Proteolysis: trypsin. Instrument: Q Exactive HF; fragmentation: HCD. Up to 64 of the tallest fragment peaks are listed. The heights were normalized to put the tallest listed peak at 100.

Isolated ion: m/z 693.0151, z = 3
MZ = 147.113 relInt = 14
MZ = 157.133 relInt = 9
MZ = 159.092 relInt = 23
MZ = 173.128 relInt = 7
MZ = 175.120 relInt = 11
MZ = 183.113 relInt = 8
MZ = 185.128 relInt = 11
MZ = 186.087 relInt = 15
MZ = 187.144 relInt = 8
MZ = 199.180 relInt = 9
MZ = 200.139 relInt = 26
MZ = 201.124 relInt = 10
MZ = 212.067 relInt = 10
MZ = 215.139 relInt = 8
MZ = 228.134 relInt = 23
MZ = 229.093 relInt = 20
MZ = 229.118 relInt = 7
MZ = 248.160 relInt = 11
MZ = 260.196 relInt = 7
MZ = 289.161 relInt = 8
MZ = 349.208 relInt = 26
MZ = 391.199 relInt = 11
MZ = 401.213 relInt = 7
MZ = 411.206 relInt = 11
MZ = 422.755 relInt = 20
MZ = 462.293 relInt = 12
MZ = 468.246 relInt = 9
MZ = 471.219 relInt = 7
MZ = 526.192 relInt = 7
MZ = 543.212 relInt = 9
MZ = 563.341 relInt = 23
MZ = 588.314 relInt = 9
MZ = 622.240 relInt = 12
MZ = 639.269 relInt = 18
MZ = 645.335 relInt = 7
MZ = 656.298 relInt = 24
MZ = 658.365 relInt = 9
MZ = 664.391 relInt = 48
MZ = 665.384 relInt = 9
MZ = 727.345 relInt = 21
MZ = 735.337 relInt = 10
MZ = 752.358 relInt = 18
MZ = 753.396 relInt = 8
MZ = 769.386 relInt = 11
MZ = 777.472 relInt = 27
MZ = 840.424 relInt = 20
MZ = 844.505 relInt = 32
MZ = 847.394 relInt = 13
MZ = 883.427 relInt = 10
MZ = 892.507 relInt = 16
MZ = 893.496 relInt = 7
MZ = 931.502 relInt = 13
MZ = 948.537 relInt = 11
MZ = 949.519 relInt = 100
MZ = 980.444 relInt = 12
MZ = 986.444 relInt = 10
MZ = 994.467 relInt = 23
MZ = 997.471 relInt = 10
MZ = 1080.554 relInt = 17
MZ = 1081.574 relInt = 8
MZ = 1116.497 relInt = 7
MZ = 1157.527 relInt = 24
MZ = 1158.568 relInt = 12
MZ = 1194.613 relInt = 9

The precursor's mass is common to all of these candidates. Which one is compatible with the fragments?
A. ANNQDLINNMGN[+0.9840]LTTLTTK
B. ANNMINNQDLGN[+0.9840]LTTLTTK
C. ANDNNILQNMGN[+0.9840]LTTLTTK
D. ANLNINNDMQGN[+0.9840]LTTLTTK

Option: A; peptide: ANNQDLINNMGN[+0.9840]LTTLTTK.

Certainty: secure
What each peak is: 949.519 -> y9 | 664.391 -> y6 | 777.472 -> y7 | 349.208 -> y3 | 200.139 -> internal IN-CO | 656.298 -> b6 | 228.134 -> internal IN | 563.341 -> y5 | 229.093 -> internal NN | 639.269 -> b6-NH3 | 752.358 -> b7-NH3 | 1080.554 -> y10 | 892.507 -> y8 | 186.087 -> b2 | 147.113 -> y1 | 931.502 -> y9-H2O | 980.444 -> b9-NH3 | 462.293 -> y4 | 769.386 -> b7 | 248.160 -> y2 | 883.427 -> b8 | 997.471 -> b9 | 201.124 -> internal DL-CO | 1194.613 -> y11 | 543.212 -> b5 | 187.144 -> internal LT-CO | 215.139 -> internal LT | 526.192 -> b5-NH3 | 471.219 -> internal NQDL | 229.118 -> internal DL